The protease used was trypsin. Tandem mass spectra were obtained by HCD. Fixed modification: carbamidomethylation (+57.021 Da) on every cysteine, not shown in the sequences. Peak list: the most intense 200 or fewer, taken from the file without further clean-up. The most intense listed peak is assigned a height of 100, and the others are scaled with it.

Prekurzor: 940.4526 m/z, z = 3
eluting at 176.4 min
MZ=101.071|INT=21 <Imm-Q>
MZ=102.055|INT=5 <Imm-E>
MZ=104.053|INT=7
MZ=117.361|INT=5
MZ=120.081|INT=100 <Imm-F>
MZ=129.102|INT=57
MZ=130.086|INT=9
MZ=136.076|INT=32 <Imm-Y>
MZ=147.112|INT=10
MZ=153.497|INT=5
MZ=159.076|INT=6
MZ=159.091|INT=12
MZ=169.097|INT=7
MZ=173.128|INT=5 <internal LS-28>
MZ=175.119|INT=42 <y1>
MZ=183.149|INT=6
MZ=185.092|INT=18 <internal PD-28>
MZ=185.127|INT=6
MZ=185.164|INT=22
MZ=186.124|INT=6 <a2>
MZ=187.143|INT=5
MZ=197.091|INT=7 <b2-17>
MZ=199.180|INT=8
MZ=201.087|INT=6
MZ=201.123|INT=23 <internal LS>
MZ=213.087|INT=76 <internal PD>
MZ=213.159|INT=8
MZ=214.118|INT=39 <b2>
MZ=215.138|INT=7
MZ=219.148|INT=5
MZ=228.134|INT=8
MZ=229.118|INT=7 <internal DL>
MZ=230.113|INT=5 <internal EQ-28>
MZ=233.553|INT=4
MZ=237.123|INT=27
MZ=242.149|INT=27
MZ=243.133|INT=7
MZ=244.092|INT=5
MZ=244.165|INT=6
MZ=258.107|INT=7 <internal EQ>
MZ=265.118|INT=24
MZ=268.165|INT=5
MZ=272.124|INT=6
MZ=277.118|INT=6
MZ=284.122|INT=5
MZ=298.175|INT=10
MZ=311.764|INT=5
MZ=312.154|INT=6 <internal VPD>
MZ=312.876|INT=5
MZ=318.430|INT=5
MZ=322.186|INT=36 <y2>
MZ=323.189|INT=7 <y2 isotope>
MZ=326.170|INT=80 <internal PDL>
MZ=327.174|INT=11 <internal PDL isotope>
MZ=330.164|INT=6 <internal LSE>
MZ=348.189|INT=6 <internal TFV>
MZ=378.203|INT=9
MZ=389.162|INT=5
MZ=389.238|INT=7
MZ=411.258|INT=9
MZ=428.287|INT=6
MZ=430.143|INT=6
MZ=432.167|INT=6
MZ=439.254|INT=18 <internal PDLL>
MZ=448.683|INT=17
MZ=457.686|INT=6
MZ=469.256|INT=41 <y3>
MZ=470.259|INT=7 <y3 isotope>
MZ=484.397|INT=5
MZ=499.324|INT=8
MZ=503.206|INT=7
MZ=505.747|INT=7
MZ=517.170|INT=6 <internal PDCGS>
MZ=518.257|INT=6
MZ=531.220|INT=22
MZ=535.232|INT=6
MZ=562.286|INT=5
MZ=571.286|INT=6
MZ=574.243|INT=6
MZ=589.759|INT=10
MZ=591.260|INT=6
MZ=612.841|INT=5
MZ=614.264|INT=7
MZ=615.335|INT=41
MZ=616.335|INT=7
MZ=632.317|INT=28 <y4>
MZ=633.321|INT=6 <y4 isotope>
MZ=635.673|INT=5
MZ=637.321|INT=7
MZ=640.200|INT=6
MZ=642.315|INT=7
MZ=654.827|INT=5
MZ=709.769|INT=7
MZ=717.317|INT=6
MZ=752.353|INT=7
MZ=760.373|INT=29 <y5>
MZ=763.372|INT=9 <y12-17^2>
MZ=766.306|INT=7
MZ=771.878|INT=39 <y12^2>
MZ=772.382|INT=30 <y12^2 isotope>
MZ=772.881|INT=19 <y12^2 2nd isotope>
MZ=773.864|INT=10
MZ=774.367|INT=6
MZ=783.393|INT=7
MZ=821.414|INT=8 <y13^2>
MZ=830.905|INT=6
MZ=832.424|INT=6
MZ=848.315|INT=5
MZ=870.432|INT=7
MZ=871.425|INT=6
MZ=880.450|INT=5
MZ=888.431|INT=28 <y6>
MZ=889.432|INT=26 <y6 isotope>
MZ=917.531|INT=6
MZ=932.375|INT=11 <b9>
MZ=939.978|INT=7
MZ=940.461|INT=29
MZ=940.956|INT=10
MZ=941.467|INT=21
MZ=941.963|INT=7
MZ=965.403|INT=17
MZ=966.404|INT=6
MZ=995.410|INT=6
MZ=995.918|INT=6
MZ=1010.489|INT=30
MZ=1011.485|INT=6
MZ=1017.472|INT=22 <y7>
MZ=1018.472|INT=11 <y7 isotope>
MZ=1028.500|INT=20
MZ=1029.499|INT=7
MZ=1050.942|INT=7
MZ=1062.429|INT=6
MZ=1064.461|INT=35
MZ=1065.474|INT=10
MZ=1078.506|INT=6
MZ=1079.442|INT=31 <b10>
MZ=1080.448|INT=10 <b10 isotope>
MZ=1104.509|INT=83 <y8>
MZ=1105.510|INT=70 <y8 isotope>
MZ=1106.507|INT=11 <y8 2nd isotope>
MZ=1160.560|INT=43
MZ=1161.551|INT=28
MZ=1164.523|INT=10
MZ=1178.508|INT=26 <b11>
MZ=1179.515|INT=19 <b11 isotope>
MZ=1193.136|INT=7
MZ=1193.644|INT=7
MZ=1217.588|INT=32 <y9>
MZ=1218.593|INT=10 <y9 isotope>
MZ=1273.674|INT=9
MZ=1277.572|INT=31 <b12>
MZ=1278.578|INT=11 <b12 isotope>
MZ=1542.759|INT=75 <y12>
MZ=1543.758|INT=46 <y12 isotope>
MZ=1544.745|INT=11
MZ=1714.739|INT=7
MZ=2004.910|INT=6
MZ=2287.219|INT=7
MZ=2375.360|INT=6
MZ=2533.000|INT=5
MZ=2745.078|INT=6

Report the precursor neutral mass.
(m/z − 1.00728) × 3 = 2818.336 Da.

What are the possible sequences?
VNPDCGSTTFVVPDLLSEQQYFFR
Estimated confidence: confident, 99%
Alternative assignments: none found

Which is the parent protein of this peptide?
Titin (TTN, Q8WZ42), residues 16888 to 16911.

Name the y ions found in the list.
y1, y2, y3, y4, y5, y6, y7, y8, y9, y12 and y13.

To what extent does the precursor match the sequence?
Calculated m/z 940.4497 implies an error of +3.1 ppm.

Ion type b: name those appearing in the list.
b2, b9, b10, b11 and b12.